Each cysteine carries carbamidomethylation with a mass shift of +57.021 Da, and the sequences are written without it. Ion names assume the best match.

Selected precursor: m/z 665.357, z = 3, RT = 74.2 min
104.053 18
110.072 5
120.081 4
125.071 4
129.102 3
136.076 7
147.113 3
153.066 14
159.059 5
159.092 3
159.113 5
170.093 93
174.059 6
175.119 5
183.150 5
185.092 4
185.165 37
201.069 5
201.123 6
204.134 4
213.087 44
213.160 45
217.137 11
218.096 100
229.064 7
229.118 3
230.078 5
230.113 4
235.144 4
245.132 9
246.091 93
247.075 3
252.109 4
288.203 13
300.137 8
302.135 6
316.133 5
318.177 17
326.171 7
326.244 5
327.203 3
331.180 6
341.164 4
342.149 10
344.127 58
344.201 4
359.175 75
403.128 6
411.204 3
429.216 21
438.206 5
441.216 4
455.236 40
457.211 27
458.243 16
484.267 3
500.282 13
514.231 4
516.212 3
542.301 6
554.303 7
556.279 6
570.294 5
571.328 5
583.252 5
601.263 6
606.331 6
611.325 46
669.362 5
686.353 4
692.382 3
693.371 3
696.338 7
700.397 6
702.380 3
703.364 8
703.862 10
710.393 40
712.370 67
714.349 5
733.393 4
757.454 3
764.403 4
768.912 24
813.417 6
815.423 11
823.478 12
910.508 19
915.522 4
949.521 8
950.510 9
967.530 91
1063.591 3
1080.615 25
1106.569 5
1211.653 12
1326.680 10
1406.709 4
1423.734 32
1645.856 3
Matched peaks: {"imm(M)": 104.053, "imm(H)": 110.072, "y1-H2O": 129.102, "y1": 147.113, "IV-CO internal": 185.165, "y2": 204.134, "IV internal": 213.160, "MI-CO internal": 217.137, "a2": 218.096, "b2-NH3": 229.064, "MI internal": 245.132, "b2": 246.091, "HN internal": 252.109, "y3": 318.177, "IVI internal": 326.244, "a3": 331.180, "b3-H2O": 341.164, "b3-NH3": 342.149, "MIV internal": 344.201, "b3": 359.175, "y4-NH3": 438.206, "b4-NH3": 441.216, "y4": 455.236, "b4": 458.243, "y5": 554.303, "b5": 571.328, "y6": 611.325, "y7-NH3": 693.371, "y14-H2O^2": 703.364, "y14-NH3^2": 703.862, "y7": 710.393, "y14^2": 712.370, "y15^2": 768.912, "y13": 1326.680, "y14-NH3": 1406.709, "y14": 1423.734}
Call: NMIVIPEMIGSVVGVHNGK
Confidence: moderate, 65%
Not ruled out: NMIIVPEMIGSVVGVHNGK - very weak, 10%
These differ by one swap of neighbours.
Measured neutral mass: 1993.049 Da

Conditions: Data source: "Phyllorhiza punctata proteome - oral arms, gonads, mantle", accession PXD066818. The sample: organism: Phyllorhiza punctata; material: gonads; setting: aquarium-maintained adults. The proteins underwent trypsin digestion. The measurements were made on Q Exactive HF.